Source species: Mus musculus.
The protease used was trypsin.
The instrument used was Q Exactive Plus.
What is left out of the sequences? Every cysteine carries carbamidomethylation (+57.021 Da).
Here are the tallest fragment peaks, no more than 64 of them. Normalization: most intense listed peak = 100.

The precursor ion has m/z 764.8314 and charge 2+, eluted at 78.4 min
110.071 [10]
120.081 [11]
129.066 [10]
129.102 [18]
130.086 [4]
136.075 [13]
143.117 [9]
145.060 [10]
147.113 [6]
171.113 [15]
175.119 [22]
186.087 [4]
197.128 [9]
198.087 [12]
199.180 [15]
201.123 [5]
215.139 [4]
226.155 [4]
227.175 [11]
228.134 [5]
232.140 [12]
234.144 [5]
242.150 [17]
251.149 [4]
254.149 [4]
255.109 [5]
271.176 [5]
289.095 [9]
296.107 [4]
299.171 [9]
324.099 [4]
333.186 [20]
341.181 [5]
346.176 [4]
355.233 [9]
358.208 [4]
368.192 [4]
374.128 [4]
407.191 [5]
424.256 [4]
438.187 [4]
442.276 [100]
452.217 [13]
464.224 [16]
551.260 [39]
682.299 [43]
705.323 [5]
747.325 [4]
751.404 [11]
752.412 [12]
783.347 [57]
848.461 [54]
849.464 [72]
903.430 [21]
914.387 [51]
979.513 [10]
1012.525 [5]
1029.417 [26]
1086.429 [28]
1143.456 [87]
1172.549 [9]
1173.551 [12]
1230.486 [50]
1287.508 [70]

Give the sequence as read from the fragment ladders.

The 2+ precursor at m/z 764.8314 corresponds to a neutral mass of 1527.648 Da.

y ions read from the C-terminal end; the starting point is water plus a proton (19.018):
y1 175.119: +156.101 = R
y2 232.140: +57.021 = G
y3 333.186: +101.046 = T
y4 464.224: +131.038 = M
y5 551.260: +87.036 = S
y6 682.299: +131.039 = M
y7 783.347: +101.048 = T
y8 914.387: +131.040 = M
y9 1029.417: +115.030 = D
y10 1086.429: +57.012 = G
y11 1143.456: +57.027 = G
y12 1230.486: +87.030 = S
y13 1287.508: +57.022 = G
From the last y ion to the whole peptide (MH+): 241.15 = a gap, perhaps L/I + Q

Stepping through the b ions from the N-terminus, beginning from a proton (1.007):
b? 129.066: +128.059 = a gap, perhaps Q, or A + G
b? 242.150: +113.084 = L/I
b? 299.171: +57.021 = G

Reading, N- to C-terminus: [gap 128.059]LGSGGDMTMSMTGR (unresolved stretches are given as masses). L = Leu or Ile.

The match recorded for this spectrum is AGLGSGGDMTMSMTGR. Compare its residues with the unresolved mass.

128.059: AG, 128.059 by calculation
Total: 1527.648 Da calculated, 1527.648 Da from the precursor.

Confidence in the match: 99%
Peak assignments: b2 129.066; int(GL-CO) 143.117; int(GS) 145.060; int(GL) 171.113; y1 175.119; int(GLG) 228.134; y2 232.140; b3 242.150; a4 271.176; b4 299.171; y3 333.186; b5-H2O 368.192; y4 464.224; y5 551.260; y6 682.299; y7 783.347; y8 914.387; y9 1029.417; y10 1086.429; y11 1143.456; y12 1230.486; y13 1287.508
Looks chimeric with: LLQCYPPPDPAVR, 2+, precursor 763.40. Ions: b2 227.175; b3 355.233; y4 442.276; y7 751.404; y8 848.461